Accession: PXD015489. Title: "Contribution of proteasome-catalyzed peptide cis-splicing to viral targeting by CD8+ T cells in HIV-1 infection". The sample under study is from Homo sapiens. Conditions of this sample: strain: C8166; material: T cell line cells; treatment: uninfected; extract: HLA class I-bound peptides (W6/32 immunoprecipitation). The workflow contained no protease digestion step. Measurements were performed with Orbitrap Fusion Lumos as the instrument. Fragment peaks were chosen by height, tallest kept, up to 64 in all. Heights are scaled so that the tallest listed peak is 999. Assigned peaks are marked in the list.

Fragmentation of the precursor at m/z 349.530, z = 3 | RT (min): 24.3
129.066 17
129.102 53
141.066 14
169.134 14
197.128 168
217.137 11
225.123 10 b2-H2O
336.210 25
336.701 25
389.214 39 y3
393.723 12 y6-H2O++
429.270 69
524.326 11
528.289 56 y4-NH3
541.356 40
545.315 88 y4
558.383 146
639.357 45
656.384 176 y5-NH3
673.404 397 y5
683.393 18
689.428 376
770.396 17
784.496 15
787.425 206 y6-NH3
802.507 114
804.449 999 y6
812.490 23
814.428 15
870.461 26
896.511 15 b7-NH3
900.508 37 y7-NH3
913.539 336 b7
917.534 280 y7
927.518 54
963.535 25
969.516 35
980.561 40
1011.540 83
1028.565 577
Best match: ELMKRVRD (prob. 0.99)
Calculated monoisotopic mass: 1045.5702 Da | Backbone bonds with an ion: 6 of 7 | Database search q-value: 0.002 | Observed mass: 1045.568 Da | Stretches of unproven order: V6-R7